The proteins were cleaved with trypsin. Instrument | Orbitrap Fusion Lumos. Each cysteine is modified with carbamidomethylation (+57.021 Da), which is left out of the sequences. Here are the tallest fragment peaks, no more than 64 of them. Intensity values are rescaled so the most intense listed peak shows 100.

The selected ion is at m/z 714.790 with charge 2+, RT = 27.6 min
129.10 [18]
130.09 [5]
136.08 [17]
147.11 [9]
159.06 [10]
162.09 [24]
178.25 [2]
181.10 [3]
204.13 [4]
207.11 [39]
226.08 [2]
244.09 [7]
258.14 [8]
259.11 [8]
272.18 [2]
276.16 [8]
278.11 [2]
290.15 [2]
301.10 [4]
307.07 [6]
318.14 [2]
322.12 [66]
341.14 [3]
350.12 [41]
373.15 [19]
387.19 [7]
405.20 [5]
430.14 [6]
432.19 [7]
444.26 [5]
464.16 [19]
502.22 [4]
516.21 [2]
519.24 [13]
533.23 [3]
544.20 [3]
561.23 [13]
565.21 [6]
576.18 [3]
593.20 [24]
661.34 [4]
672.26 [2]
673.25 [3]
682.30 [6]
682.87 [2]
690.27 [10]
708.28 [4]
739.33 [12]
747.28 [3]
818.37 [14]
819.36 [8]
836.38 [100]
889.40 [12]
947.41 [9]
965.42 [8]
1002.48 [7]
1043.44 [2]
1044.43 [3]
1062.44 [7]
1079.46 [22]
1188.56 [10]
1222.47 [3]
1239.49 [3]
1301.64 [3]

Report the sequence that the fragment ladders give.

The precursor has m/z 714.790 and charge 2+, which gives a neutral mass of 1427.565 Da.

y series, reading in from the C-terminus, initial value water plus a proton (19.018):
y1 147.11: +128.09 = K
y2 276.16: +129.05 = E
y3 405.20: +129.04 = E
y4 519.24: +114.04 = N
y5 682.30: +163.06 = Y
y6 739.33: +57.03 = G
y7 836.38: +97.05 = P
y8 965.42: +129.04 = E
y9 1079.46: +114.04 = N
y10 1239.49: +160.03 = C(+57.02)
Gap between the last y ion and the whole peptide (MH+): 189.08 = Y with the terminal +26.02

The b series is read from the N-terminus and starts from a proton (1.007):
b(n) 350.12: +349.11 = a gap, left open
b(n) 464.16: +114.04 = N
b(n) 593.20: +129.04 = E
b(n) 747.28: +154.08 = a mass that would fit G + P

Answer: the peptide is [+26.0157]-YCNEPGYNEEK, with calculated mass 1427.566 Da.

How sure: probable, 90%
Annotation: y1+ 147.11, y2+ 276.16, y3+ 405.20, y4+ 519.24, y5+ 682.30, y6+ 739.33, y7+ 836.38, y8+ 965.42, y9+ 1079.46, y10+ 1239.49, b2+ 350.12, b3+ 464.16, b4+ 593.20, b6+ 747.28, y1-H2O+ 129.10, y1-NH3+ 130.09, y2-H2O+ 258.14, y3-H2O+ 387.19, y4-NH3+ 502.22, y7-H2O+ 818.37, y7-NH3+ 819.36, y8-H2O+ 947.41, y9-NH3+ 1062.44, y10-NH3+ 1222.47, b4-NH3+ 576.18, a1+ 162.09, a2+ 322.12, a4+ 565.21, internal NE-H2O 226.08, internal NE 244.09, internal YN 278.11, internal PGY 318.14, internal NEP 341.14, internal PGYN 432.19, internal PGYNE 561.23, internal PGYNEE 690.27, imm. Y 136.08